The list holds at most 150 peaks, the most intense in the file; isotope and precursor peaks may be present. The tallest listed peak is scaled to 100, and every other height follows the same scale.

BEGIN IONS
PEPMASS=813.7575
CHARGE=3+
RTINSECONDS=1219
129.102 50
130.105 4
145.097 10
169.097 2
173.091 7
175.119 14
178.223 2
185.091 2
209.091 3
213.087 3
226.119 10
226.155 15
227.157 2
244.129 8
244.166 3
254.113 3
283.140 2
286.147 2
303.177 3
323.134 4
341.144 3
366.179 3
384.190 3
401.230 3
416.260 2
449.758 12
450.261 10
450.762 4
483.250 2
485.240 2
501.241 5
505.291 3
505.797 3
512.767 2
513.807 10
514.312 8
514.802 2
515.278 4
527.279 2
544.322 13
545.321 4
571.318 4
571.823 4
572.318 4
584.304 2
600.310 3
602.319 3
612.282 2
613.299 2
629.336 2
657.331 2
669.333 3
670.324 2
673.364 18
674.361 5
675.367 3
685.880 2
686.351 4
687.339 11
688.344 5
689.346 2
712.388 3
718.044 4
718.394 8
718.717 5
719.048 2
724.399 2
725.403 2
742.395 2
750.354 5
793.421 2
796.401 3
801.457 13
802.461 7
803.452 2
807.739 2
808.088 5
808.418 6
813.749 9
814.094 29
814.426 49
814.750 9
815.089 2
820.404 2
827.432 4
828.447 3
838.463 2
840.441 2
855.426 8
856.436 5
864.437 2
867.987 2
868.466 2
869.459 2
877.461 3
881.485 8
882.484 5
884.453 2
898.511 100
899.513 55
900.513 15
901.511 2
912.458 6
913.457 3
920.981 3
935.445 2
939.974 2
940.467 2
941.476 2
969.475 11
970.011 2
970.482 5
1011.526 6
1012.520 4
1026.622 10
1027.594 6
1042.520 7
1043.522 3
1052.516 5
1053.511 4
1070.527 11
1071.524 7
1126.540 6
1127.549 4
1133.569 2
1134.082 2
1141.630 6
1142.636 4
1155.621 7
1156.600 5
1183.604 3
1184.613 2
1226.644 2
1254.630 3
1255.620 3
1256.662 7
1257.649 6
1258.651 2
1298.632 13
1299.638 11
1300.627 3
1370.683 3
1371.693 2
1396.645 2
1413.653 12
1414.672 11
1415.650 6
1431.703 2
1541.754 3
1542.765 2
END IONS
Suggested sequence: TADGRVSPAGGTLDDKPKEQLQR
Confidence: secure, 99%
Modified residues: none
Bonds covered: 19 of 22
Interpreted peaks: 175.119: y1, 303.177: y2, 416.260: y3, 544.322: y4, 673.364: y5, 801.457: y6, 401.230: y6^2, 898.511: y7, 449.758: y7^2, 1026.622: y8, 513.807: y8^2, 1141.630: y9, 571.318: y9^2, 1256.662: y10, 828.447: y15^2, 970.011: y18^2, 173.091: b2, 501.241: b5, 600.310: b6, 687.339: b7, 855.426: b9, 912.458: b10, 969.475: b11, 485.240: b11^2, 1070.527: b12, 1183.604: b13, 1298.632: b14, 1413.653: b15, 1541.754: b16, 286.147: y2-NH3, 881.485: y7-NH3, 505.291: y8-NH3^2, 868.466: y16-NH3^2, 669.333: b7-H2O, 670.324: b7-NH3, 384.190: b8-NH3^2, 1052.516: b12-H2O, 1396.645: b15-NH3, 939.974: b19-NH3^2, 145.097: a2, 572.318: a6, 827.432: a9, 884.453: a10, 941.476: a11, 1042.520: a12, 807.739: parent-H2O^3, 808.088: parent-NH3^3, 169.097: int(PA), 185.091: int(SP), 226.119: int(PAG), 226.155: int(KP), 244.129: int(DK), 283.140: int(PAGG), 724.399: int(PKEQLQ), 227.157: int(KP) 13C, 450.261: y7^2 13C, 450.762: y7^2 13C2, 505.797: y8-NH3^2 13C, 514.312: y8^2 13C, 545.321: y4 13C, 571.823: y9^2 13C, 688.344: b7 13C, 689.346: b7 13C2, 725.403: int(PKEQLQ) 13C, 802.461: y6 13C, 808.418: parent-NH3^3 13C, 856.436: b9 13C, 882.484: y7-NH3 13C, 899.513: y7 13C, 900.513: y7 13C2, 901.511: y7 13C3, 913.457: b10 13C, 940.467: b19-NH3^2 13C, 970.482: b11 13C, 1043.522: a12 13C, 1053.511: b12-H2O 13C, 1071.524: b12 13C, 1142.636: y9 13C, 1184.613: b13 13C, 1299.638: b14 13C, 1542.765: b16 13C

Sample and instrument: Conditions of this sample: run type: standard. Fragment ions were generated by HCD. Sample: chemically synthesised peptides.